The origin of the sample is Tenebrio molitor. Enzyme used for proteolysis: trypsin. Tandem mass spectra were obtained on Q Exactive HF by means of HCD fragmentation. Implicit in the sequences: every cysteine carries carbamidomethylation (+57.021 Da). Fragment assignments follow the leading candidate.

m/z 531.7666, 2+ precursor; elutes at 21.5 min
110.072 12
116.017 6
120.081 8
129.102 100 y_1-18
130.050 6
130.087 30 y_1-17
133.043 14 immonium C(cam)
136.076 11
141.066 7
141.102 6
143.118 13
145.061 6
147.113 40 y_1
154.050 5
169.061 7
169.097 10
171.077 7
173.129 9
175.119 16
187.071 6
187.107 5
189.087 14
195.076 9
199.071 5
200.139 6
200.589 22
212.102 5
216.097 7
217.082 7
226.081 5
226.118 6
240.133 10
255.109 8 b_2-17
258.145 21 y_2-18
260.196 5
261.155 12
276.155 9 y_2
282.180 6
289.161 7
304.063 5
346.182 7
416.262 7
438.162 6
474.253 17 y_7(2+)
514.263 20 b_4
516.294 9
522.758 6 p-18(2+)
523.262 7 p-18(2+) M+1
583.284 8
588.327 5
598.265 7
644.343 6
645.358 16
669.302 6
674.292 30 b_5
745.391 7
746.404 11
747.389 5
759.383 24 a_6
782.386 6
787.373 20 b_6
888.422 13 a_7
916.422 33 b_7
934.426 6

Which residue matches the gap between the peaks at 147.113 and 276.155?
Delta = 129.042; match: glutamate (E) (residue mass 129.043).

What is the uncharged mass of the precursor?
1061.519 Da = 2 × (m/z − 1.00728).

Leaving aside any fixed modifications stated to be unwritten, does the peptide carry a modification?
No.

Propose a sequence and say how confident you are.
DRLECIEK, probability 0.98

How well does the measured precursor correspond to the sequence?
With a calculated m/z of 531.7660, the error comes to +1.0 ppm.